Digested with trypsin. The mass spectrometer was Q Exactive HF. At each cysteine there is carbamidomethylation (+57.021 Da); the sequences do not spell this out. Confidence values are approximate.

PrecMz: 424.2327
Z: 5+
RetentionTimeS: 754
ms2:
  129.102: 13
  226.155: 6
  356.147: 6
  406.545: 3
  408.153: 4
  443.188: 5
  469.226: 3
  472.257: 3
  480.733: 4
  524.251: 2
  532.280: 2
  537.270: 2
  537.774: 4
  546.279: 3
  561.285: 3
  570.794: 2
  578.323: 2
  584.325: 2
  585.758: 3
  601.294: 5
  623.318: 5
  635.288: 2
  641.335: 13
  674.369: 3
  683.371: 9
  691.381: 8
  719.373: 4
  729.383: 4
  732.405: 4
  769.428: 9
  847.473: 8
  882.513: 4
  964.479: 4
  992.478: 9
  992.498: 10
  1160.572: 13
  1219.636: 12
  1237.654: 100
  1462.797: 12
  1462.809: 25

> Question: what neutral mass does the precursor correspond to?
Result 2116.127 Da; calc: (m/z − 1.00728) × 5.

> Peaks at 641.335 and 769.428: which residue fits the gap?
Gap 128.093: lysine (K), residue mass 128.095.

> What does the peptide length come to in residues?
Its length is 19 residues.

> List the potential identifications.
NQAEIVPKPEEIKGSNHVK
Posterior probability: 0.99
Other possibilities: none

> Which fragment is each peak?
641.335 y6, 769.428 y7 +K, 882.513 y8 +I, 570.794 y10++ +EE, 1237.654 y11 +P, 683.371 y12++ +K, 1462.797 y13 +P, 443.188 b4, 129.102 y1-H2O, 623.318 y6-H2O, 1219.636 y11-H2O, 674.369 y12-H2O++, 226.155 int PK, 356.147 int PEE, 469.226 int PEEI

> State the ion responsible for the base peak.
You are looking at y11 at m/z 1237.654, which corresponds to the last 11 residues (PEEIKGSNHVK), charge 1+.